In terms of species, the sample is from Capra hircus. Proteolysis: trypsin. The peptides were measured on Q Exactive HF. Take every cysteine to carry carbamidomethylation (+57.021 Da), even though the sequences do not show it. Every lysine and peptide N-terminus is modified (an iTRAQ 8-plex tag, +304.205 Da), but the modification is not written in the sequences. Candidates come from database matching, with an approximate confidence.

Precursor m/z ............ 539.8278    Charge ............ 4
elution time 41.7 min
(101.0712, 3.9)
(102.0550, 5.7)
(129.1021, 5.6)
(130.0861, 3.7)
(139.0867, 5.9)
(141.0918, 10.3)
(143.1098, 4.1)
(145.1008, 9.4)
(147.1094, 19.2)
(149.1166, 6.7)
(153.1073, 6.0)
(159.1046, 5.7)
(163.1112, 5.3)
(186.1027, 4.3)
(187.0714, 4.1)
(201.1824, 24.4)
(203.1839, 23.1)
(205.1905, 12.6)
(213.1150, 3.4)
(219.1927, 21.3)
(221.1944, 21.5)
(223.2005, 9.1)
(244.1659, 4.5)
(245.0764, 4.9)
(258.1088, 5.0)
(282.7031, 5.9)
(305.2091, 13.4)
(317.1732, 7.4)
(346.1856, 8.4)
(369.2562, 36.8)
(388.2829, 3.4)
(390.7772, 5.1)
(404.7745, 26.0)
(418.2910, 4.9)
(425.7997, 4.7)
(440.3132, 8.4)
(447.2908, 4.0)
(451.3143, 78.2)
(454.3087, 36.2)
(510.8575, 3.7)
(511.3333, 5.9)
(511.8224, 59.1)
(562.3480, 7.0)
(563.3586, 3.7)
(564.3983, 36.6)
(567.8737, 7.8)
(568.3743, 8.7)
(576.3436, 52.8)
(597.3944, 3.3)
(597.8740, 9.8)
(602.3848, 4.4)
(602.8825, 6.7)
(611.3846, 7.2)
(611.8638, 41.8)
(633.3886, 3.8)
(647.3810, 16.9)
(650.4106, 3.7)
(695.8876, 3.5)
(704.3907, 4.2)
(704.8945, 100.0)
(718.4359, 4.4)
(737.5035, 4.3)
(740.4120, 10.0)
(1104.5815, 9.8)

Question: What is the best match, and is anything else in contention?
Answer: {"KAVDEAADALLK": "confident, 99%"}

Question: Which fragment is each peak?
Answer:
- E immonium, 102.0550
- AD internal, 187.0714
- DE internal, 245.0764
- AAD internal, 258.1088
- y2^2+, 282.7031
- tag ion, 305.2091
- b1^2+, 369.2562
- b2^2+, 404.7745
- y1, 451.3143
- b3^2+, 454.3087
- b4^2+, 511.8224
- y2, 564.3983
- b5^2+, 576.3436
- b6^2+, 611.8638
- b7^2+, 647.3810
- b8-H2O^2+, 695.8876
- b8^2+, 704.8945
- b1, 737.5035
- b9^2+, 740.4120

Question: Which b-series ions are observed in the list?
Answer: b1, b2, b3, b4, b5, b6, b7, b8 and b9.

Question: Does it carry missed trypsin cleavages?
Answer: 1 missed, following K1.

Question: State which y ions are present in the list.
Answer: y1 and y2.

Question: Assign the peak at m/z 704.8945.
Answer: That peak, m/z 704.8945, is b8^2+: the first 8 residues (KAVDEAAD), charge 2+.